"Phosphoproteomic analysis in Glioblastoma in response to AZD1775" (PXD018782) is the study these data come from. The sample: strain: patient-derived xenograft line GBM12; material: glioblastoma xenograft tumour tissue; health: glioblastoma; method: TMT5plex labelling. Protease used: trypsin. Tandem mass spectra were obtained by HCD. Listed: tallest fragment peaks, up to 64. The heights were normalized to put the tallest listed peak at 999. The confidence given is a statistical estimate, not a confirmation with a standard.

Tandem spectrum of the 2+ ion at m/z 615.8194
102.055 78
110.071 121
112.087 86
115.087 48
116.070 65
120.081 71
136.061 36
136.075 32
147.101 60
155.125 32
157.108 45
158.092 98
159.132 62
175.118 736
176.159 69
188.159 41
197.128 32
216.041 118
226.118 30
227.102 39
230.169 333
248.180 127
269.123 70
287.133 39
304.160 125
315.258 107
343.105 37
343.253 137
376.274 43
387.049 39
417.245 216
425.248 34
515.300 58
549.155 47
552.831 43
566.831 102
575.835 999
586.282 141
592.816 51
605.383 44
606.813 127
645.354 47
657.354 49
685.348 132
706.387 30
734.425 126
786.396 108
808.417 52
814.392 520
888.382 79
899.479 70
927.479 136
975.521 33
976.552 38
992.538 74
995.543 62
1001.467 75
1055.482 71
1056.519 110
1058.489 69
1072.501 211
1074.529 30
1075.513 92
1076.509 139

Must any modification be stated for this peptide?
Yes, report a TMT 6/10/11-plex tag on the N-terminus and phosphorylation on Y2.

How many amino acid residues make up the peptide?
7 residues in total.

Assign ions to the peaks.
175.118 → y1
814.392 → b4
230.169 → whole tag
417.245 → y3
586.282 → b2
343.253 → b1
927.479 → b5
685.348 → b3
606.813 → precursor-H2O²⁺
304.160 → y2
216.041 → imm Y(ph)
1056.519 → b6
786.396 → a4
315.258 → a1
566.831 → precursor-H3PO4²⁺
158.092 → y1-NH3
112.087 → imm R-NH3
888.382 → y6
102.055 → imm E
899.479 → a5
657.354 → a3
645.354 → y5
157.108 → y1-H2O
287.133 → y2-NH3
343.105 → internal Y[Phospho]V
136.075 → imm Y

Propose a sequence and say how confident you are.
[TMT6plex]-IY[Phospho]VEIER - very strong, 99%

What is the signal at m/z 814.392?
The ion at m/z 814.392 is b4, corresponding to the first 4 residues (IYVE), charge 1+.

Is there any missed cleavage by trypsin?
None present.